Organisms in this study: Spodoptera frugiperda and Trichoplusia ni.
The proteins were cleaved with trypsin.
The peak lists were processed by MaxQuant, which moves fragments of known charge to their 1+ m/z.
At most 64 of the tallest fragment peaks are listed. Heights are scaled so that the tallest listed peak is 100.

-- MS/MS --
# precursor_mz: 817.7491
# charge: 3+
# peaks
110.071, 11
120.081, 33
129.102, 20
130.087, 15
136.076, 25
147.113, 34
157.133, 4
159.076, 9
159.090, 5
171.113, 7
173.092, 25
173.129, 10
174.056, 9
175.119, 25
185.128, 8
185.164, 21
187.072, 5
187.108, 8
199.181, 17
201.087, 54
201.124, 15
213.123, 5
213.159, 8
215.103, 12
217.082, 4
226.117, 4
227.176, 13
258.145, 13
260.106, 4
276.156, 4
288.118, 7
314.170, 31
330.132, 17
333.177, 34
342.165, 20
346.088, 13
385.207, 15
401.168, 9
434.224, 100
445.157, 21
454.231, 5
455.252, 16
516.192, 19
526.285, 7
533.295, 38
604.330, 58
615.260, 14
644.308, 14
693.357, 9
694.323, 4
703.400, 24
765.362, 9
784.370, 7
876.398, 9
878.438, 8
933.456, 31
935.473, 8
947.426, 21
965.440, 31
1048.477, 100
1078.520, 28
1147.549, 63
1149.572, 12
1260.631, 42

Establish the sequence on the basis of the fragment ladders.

Neutral mass 2450.225 Da (precursor m/z 817.7491, 3+).

We read the y series from the C-terminus, starting from water plus a proton (19.018):
y1 147.113: +128.095 = K
y2 276.156: +129.043 = E
y3 333.177: +57.021 = G
y4 434.224: +101.047 = T
y5 533.295: +99.071 = V
y6 604.330: +71.035 = A
y7 703.400: +99.070 = V
y9 933.456: +230.056 = a gap consistent with D + D
y10 1048.477: +115.021 = D
y11 1147.549: +99.072 = V
y12 1260.631: +113.082 = L/I
Last y ion to whole peptide (MH+): 1190.60 = an open gap

b ions: N-terminus first, starting mass one proton (1.007):
b2 201.087: +200.080 = possibly A + E
b3 314.170: +113.083 = L/I
b4 385.207: +71.037 = A
b6 644.308: +259.101 = possibly C(+57.02) + V, or M + Q
b? 965.440: +321.132 = an open gap
b? 1078.520: +113.080 = L/I

Joining the ladders at b 1078.520 and y 1260.631: 113.09 = L/I

Sequence with mass gaps: [gap 200.080]LA[gap 259.101][gap 321.132]LLLVD[gap 230.056]VAVTGEK. Any L could be I.

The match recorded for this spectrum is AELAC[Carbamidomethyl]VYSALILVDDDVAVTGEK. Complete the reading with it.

200.080: AE, 200.080 by calculation
259.101: C[Carbamidomethyl]V, 259.099 by calculation
321.132: YSA, 321.132 by calculation
230.056: DD, 230.054 by calculation
Its calculated mass is 2450.225 Da, and the precursor gives 2450.225.

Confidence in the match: 0.99
Matched peaks: y(1)-H2O (129.102), y(1)-NH3 (130.087), imm. Y (136.076), y(1) (147.113), internal-LA-CO (157.133), internal-SA (159.076), internal-VA (171.113), a(2) (173.092), internal-VT-CO (173.129), internal-LA (185.128), internal-LV-CO (185.164), internal-GE (187.072), internal-VD-CO (187.108), internal-LI-CO (199.181), b(2) (201.087), internal-VT (201.124), internal-LV (213.159), internal-VD (215.103), internal-LI (227.176), y(2)-H2O (258.145), internal-C[Carbamidomethyl]V (260.106), y(2) (276.156), internal-TGE (288.118), b(3) (314.170), internal-VDD (330.132), y(3) (333.177), internal-DDD (346.088), b(4) (385.207), internal-DDVA (401.168), y(4) (434.224), internal-VDDD (445.157), y(5) (533.295), y(6) (604.330), b(6) (644.308), y(7) (703.400), b(8)-H2O (876.398), y(9) (933.456), b(9)-H2O (947.426), b(9) (965.440), y(10) (1048.477), b(10) (1078.520), y(11) (1147.549), y(12) (1260.631)